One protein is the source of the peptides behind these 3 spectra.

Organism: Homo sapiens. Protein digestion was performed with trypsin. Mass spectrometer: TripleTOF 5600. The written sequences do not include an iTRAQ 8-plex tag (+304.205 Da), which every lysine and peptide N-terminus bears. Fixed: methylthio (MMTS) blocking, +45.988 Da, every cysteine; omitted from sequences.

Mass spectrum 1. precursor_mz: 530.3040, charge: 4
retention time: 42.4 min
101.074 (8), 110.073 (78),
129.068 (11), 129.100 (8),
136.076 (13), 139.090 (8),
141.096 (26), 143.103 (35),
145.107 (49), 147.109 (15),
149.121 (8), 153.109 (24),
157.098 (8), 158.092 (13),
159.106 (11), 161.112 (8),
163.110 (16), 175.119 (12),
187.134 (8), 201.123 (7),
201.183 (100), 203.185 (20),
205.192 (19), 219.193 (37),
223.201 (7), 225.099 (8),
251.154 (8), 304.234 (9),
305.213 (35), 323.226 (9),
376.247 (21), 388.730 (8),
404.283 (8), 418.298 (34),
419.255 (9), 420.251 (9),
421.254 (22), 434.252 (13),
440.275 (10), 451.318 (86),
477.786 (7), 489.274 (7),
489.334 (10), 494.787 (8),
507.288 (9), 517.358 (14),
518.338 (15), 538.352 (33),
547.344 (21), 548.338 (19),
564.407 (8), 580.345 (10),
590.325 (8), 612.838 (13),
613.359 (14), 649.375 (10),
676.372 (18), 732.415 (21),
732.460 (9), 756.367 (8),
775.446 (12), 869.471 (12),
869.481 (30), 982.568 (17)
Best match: AIQDHLLEVEQSK
Probability correct: 0.99
Assignments: imm(H) 110.073 | cleaved tag 305.213 | b1 376.247 | y1 451.318 | b2 489.334 | y2 538.352 | b8^2 612.838 | y3-NH3 649.375 | b4 732.415 | b5 869.481 | b6 982.568

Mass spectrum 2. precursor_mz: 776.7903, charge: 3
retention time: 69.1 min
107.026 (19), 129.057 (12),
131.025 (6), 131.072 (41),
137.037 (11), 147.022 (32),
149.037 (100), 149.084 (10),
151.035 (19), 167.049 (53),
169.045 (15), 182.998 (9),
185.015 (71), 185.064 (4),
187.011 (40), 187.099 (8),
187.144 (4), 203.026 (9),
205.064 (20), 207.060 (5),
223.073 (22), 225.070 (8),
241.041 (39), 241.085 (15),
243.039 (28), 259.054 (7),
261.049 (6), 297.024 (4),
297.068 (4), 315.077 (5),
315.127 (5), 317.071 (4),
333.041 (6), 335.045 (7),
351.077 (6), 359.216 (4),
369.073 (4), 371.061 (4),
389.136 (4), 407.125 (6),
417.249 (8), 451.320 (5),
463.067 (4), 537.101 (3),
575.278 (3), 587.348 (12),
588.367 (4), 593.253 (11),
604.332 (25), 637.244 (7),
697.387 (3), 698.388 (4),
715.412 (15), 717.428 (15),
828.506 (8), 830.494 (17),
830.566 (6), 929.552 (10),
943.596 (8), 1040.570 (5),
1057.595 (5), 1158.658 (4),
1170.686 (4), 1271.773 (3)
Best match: GQNLLLTNLQTIQGILER
Probability correct: 0.99
Assignments: y3 417.249 | y5 587.348 | b3 604.332 | y6-H2O 697.387 | y6-NH3 698.388 | y6 715.412 | b4 717.428 | y7 828.506 | b5 830.494 | y8 929.552 | b6 943.596 | y9-NH3 1040.570 | y9 1057.595 | b8 1158.658 | y10 1170.686 | b9 1271.773

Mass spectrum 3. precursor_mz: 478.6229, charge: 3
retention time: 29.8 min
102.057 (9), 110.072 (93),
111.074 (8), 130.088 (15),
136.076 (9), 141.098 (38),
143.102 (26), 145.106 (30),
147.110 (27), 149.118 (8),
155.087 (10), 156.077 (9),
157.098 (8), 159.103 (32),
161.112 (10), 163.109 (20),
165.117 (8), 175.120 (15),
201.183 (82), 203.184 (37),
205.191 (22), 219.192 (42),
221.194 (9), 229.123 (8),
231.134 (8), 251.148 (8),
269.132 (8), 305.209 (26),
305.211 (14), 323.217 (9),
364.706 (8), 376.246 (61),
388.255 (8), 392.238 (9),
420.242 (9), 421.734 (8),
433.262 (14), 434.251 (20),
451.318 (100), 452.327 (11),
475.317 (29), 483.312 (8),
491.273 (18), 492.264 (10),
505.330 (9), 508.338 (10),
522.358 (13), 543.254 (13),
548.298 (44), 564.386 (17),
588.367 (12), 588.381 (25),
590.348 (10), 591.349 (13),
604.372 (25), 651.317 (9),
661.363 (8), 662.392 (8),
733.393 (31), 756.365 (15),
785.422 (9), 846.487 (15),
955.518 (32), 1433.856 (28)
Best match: AVEELHK
Probability correct: 0.98
Assignments: imm(H) 110.072 | imm(H) 13C 111.074 | cleaved tag 305.211 | b1 376.246 | y1 451.318 | b2 475.317 | y2 588.381 | b3 604.372 | b4 733.393 | b5 846.487 | precursor 1433.856

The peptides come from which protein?
Nucleoprotein TPR (TPR, P12270).